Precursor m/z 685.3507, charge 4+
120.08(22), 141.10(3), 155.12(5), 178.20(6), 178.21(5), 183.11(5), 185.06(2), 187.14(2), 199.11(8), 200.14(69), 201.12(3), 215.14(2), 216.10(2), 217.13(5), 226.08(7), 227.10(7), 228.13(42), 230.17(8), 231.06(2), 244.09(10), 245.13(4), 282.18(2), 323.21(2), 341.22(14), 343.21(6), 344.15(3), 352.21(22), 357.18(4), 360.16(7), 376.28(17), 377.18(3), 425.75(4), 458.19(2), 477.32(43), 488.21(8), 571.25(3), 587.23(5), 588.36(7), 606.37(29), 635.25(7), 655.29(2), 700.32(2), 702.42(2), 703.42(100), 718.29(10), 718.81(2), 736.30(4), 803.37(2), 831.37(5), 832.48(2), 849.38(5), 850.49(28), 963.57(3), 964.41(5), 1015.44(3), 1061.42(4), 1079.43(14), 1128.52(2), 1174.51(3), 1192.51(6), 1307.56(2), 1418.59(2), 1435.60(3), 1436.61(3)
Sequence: NIIPFDQM[Oxidation]TIDDLNEIFPETK[TMT6plex]
Match confidence: fairly confident
Modifications: oxidation on M8 and a TMT 6/10/11-plex tag on K21; Molecular formula: C120[13C]4H193N26[15N]O40S; Theoretical neutral mass: 2737.3723 Da; Precursor error: +0.5 ppm; Bonds covered: 8 of 20; Source protein: ATP synthase peripheral stalk subunit d, mitochondrial (Atp5pd, Q9DCX2); Location: 124-144; Residues the ladder does not order: N1-I2, P4-E15
Peak identities:
120.08(22) "imm F", 141.10(3) "unknown", 155.12(5) "unknown", 178.20(6) "unknown", 178.21(5) "unknown", 183.11(5) "unknown", 185.06(2) "unknown", 187.14(2) "internal-TI-CO", 199.11(8) "internal-PE-CO", 200.14(69) "a2", 201.12(3) "unknown", 215.14(2) "internal-TI", 216.10(2) "internal-DQ-CO", 217.13(5) "internal-PF-CO", 226.08(7) "unknown", 227.10(7) "internal-PE", 228.13(42) "b2", 230.17(8) "intact tag", 231.06(2) "internal-DD", 244.09(10) "internal-DQ", 245.13(4) "internal-PF", 282.18(2) "unknown", 323.21(2) "b3-H2O", 341.22(14) "b3", 343.21(6) "y4-H2O 2+", 344.15(3) "internal-IDD", 352.21(22) "y4 2+", 357.18(4) "internal-LNE", 360.16(7) "internal-PFD", 376.28(17) "y1", 377.18(3) "unknown", 425.75(4) "y5 2+", 458.19(2) "internal-DDLN", 477.32(43) "y2", 488.21(8) "internal-PFDQ", 571.25(3) "unknown", 587.23(5) "unknown", 588.36(7) "y3-H2O", 606.37(29) "y3", 635.25(7) "internal-PFDQM[Oxidation]", 655.29(2) "unknown", 700.32(2) "unknown", 702.42(2) "unknown", 703.42(100) "y4", 718.29(10) "unknown", 718.81(2) "unknown", 736.30(4) "internal-PFDQM[Oxidation]T", 803.37(2) "unknown", 831.37(5) "unknown", 832.48(2) "y5-H2O", 849.38(5) "unknown", 850.49(28) "y5", 963.57(3) "y6", 964.41(5) "unknown", 1015.44(3) "unknown", 1061.42(4) "unknown", 1079.43(14) "unknown", 1128.52(2) "unknown", 1174.51(3) "unknown", 1192.51(6) "unknown", 1307.56(2) "unknown", 1418.59(2) "unknown", 1435.60(3) "unknown", 1436.61(3) "unknown"

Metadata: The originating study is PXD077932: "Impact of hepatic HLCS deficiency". organism=Mus musculus. Recorded for this sample: run type: fraction series; material: liver; genotype: Hlcs floxed; time: 24 h fasted; tmt mix: eGFP-injected control and iCre-injected Hlcs liver knockout; fraction: 14. Proteins were cut into peptides with trypsin. MS instrument: Orbitrap Fusion Lumos | fragmentation: HCD.